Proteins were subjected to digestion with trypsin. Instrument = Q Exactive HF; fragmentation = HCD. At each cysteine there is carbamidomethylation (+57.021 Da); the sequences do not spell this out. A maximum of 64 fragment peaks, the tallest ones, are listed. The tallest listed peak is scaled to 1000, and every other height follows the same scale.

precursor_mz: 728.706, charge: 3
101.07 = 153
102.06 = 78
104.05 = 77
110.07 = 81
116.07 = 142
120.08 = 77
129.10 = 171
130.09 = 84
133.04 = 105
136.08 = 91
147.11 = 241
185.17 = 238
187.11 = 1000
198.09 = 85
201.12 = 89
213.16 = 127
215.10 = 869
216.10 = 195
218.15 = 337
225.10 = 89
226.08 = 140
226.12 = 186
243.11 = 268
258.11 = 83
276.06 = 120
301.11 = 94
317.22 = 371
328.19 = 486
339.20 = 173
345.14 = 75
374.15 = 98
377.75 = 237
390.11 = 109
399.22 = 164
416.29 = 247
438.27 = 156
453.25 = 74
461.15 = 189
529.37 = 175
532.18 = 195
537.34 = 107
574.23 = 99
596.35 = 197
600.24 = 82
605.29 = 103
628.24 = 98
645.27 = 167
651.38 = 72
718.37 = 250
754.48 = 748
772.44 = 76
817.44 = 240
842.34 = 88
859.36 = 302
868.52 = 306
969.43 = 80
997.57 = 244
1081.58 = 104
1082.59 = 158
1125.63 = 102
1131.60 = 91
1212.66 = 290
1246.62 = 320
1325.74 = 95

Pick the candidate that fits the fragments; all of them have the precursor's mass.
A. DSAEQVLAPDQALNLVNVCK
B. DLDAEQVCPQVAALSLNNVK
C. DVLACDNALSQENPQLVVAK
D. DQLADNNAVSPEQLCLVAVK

DVLACDNALSQENPQLVVAK, choice C.

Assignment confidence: near certain
Matched peaks:
| m/z | ion |
|---|---|
| 101.07 | imm(Q) |
| 102.06 | imm(E) |
| 129.10 | y1-H2O |
| 130.09 | y1-NH3 |
| 133.04 | imm(C(cam)) |
| 147.11 | y1 |
| 185.17 | VL-CO internal |
| 187.11 | a2 |
| 198.09 | SQ-H2O internal |
| 201.12 | y2-NH3 |
| 213.16 | VL internal |
| 215.10 | b2 |
| 216.10 | SQ internal |
| 218.15 | y2 |
| 226.12 | PQ internal |
| 258.11 | QE internal |
| 276.06 | CD internal |
| 301.11 | DNA internal |
| 317.22 | y3 |
| 328.19 | b3 |
| 339.20 | PQL internal |
| 345.14 | SQE internal |
| 377.75 | y7 2+ |
| 390.11 | CDN internal |
| 399.22 | b4 |
| 416.29 | y4 |
| 438.27 | PQLV internal |
| 453.25 | NPQL internal |
| 461.15 | ACDN internal |
| 529.37 | y5 |
| 537.34 | PQLVV internal |
| 754.48 | y7 |
| 842.34 | b8-NH3 |
| 859.36 | b8 |
| 868.52 | y8 |
| 997.57 | y9 |
| 1125.63 | y10 |
| 1212.66 | y11 |
| 1325.74 | y12 |